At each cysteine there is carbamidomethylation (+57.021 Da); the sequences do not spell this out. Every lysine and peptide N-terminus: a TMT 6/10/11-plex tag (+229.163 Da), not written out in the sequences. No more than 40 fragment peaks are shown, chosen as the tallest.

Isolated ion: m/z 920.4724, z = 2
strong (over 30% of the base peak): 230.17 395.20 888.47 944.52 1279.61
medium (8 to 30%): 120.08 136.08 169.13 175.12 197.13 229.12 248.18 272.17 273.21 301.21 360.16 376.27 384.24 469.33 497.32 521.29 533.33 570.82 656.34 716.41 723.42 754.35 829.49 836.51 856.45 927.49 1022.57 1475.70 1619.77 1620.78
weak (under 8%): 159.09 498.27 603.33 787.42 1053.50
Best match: AM[Oxidation]LPELWPFDYGR, probability 90%
Modifications: oxidation on M2 | Source protein: D-alanine--D-alanine ligase (ddl_2, A0A3T1CJ13) | Position in protein: 263-275 | Order not shown by the fragments: M2-L3, P4-E5, L6-W7, P8-D10, Y11-G12
Labelled peaks: 175.12 = y1 | 395.20 = y3 | 754.35 = y6 | 1279.61 = y10 | 301.21 = b1 | 787.42 = b5 | 384.24 = b2-CH4SO | 723.42 = b5-CH4SO | 836.51 = b6-CH4SO | 273.21 = a1 | 533.33 = a3 | 888.47 = p-CH4SO++ | 360.16 = int(PFD) | 120.08 = Imm-F | 136.08 = Imm-Y | 159.09 = Imm-W | 230.17 = cleaved tag

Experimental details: The sample is from Qipengyuania flava. Cells lysed in 8 M urea with sonication, reduced, alkylated and digested with trypsin; TMT labelled; high-pH reversed-phase fractionation into 18 fractions; nanoLC-MS/MS on a Q Exactive Plus with an EASY-nLC 1000. Sample conditions: strain: 21-3; genome: CP032228; material: cells; genotype: wild type; medium: 2216E marine broth in artificial seawater. The protease here was trypsin. Instrument = Q Exactive Plus; fragmentation = HCD.